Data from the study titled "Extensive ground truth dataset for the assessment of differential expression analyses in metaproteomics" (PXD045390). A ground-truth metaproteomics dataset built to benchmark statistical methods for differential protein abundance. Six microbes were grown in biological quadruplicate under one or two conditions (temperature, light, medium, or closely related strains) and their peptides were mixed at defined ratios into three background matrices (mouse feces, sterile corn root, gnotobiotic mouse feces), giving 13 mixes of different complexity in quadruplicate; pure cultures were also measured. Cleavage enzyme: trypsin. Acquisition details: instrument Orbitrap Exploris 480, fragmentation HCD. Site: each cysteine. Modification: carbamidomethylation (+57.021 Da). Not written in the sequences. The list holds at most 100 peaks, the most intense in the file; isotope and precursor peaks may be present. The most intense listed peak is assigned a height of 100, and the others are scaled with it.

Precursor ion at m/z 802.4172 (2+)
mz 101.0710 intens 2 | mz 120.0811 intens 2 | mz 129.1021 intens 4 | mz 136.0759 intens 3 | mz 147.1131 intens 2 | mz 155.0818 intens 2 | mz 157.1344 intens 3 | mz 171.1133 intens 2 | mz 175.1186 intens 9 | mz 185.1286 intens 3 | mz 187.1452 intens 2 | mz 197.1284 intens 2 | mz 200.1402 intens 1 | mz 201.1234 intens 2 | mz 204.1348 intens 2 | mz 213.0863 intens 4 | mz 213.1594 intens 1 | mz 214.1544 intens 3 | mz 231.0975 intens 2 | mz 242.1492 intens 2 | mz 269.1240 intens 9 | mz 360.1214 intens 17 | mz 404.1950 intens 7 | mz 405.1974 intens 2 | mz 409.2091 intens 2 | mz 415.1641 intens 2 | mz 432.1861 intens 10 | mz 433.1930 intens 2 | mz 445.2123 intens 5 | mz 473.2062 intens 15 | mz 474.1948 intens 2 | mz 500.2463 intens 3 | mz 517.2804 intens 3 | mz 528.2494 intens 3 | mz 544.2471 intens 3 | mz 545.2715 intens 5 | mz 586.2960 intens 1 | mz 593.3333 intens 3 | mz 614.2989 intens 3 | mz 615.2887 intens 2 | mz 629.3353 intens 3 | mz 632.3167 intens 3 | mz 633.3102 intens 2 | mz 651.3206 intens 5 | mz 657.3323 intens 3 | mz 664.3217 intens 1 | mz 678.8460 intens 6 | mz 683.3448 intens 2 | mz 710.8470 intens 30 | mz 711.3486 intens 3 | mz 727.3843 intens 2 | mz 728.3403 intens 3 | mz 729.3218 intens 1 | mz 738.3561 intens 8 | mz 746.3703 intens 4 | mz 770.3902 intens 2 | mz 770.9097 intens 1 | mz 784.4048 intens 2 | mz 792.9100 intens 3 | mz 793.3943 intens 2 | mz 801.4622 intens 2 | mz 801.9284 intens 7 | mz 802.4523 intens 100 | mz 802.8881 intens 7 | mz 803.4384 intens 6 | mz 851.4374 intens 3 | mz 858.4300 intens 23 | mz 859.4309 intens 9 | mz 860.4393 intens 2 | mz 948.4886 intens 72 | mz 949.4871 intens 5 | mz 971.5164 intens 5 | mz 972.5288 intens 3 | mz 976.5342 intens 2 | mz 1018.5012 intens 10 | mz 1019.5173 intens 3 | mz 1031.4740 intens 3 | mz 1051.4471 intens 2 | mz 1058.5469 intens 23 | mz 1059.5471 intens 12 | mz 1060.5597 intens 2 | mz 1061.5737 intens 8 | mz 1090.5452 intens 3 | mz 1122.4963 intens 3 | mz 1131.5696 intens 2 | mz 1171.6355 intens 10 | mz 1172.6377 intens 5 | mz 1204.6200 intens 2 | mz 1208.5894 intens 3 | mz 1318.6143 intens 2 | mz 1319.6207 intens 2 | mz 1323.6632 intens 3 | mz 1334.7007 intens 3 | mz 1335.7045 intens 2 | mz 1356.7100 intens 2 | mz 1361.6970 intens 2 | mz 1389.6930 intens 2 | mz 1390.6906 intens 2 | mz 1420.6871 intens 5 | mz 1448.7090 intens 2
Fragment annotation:
175.12: y1 +R
858.43: y7
971.52: y8 +L
1058.55: y9 +S
1171.64: y10 +I
1334.70: y11 +Y
155.08: b2 +PG
269.12: b3 +N
432.19: b4 +Y
545.27: b5 +I
415.16: b4-NH3
528.25: b5-NH3
614.30: b6-H2O
727.38: b7-H2O
404.20: a4
517.28: a5
792.91: precursor-H2O(2+)
793.39: precursor-NH3(2+)
101.07: immonium Q
136.08: immonium Y
405.20: a4 isotope
433.19: b4 isotope
859.43: y7 isotope
860.44: y7 2nd isotope
1059.55: y9 isotope
1060.56: y9 2nd isotope
1172.64: y10 isotope
1335.70: y11 isotope
Likeliest peptide: PGNYISLPEQTIDR with an M+1 precursor, 0.85; or something else, 0.15
Calculated monoisotopic mass: 1601.8049 Da
Explained intensity: 27%
Apparently also in the isolation window: LAPDM[Oxidation]LPLSGQYQR (2+), giving b2 185.13, b5 544.25, y5 651.32, y6 738.36, y7 851.44, y8 948.49, y9 1061.57, y12 1420.69